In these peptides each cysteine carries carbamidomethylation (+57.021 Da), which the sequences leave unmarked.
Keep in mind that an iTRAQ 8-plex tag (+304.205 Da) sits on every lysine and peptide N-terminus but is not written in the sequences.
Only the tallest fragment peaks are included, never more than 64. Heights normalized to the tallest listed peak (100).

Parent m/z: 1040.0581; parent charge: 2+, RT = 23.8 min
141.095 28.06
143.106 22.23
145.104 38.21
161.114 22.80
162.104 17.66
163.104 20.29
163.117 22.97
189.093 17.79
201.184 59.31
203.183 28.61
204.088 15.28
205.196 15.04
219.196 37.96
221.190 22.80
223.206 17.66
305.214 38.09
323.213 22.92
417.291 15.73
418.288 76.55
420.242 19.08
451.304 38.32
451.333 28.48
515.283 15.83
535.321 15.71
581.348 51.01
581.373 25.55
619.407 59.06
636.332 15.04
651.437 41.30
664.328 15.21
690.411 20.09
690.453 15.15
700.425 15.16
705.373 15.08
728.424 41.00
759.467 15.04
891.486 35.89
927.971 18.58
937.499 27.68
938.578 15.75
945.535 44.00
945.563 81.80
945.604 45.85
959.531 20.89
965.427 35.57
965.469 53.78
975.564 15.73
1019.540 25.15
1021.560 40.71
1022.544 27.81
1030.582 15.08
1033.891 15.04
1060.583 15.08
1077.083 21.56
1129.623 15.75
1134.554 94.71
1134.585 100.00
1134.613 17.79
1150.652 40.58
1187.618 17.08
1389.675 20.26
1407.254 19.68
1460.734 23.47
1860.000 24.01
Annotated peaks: 619.407 is y3 +PAK | 690.453 is y4 +A | 945.563 is y7 +PGT | 1060.583 is y8 +D | 418.288 is b1 +L | 581.348 is b2 +Y | 728.424 is b3 +F | 891.486 is b4 +Y | 1019.540 is b5 +Q | 1134.585 is b6 +D | 1389.675 is b9 +PGT | 1460.734 is b10 +A | 700.425 is a3
Best hit: LYFYQDPGTAPAK
Confidence in the match: near certain
Elemental formula: C84[13C]14H147N21[15N]2O26
Precursor error: -13.5 ppm
Cleavages seen: 8 of 12
Precursor neutral mass: 2078.102 Da

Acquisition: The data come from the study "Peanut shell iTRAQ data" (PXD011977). Sampled organism(s): Arachis hypogaea. Sample details: run type: fraction series; material: shell; extract: high-pH reversed-phase peptide fraction; itraq channels: mixed treatment conditions. The sample was digested using trypsin. The instrument used was TripleTOF 5600.